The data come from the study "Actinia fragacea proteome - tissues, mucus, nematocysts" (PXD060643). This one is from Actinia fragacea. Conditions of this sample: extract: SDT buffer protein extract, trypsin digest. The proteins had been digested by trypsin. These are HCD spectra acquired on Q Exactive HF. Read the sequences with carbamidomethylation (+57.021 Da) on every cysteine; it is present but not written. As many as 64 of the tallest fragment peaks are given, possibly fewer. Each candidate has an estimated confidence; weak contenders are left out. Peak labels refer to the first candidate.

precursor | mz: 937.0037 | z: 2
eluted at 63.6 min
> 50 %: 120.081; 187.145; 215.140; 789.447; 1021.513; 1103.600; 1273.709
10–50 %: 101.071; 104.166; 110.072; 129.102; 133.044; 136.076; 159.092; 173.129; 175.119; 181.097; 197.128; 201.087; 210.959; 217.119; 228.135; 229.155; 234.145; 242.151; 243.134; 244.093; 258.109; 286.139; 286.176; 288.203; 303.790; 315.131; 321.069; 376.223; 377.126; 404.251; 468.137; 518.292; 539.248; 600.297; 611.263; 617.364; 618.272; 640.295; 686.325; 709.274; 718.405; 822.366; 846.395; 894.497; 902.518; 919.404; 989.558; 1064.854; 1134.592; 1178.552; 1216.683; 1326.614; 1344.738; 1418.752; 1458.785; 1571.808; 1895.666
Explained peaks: 1273.71 -> y12, 1103.60 -> y10, 215.14 -> b2, 789.45 -> y7, 187.15 -> a2, 1344.74 -> y13, 989.56 -> y9, 1458.79 -> y14, 1216.68 -> y11, 286.18 -> b3, 518.29 -> y4, 315.13 -> internal-AEN, 718.41 -> y6, 228.14 -> internal-LN, 175.12 -> y1, 902.52 -> y8, 242.15 -> internal-AGL, 617.36 -> y5, 201.09 -> internal-AE, 243.13 -> internal-EL, 600.30 -> b6, 288.20 -> y2, 244.09 -> internal-EN, 197.13 -> b2-H2O, 640.30 -> b7-NH3
First choice: TLAENAGLNSIATVTELR
Probability correct: 0.99
Lower-ranked matches: n/a
Formula: C79H137N23O29 | Intensity explained: 50% | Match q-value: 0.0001 | Protein match: T-complex protein 1 subunit delta (LOC116287567, A0A6P8HBP9) | Residues: 462-479 | Precursor neutral mass: 1871.993 Da | Peptide ends: one end was not made by the enzyme | Residues whose order the peaks leave open: T1-L2, T15-E16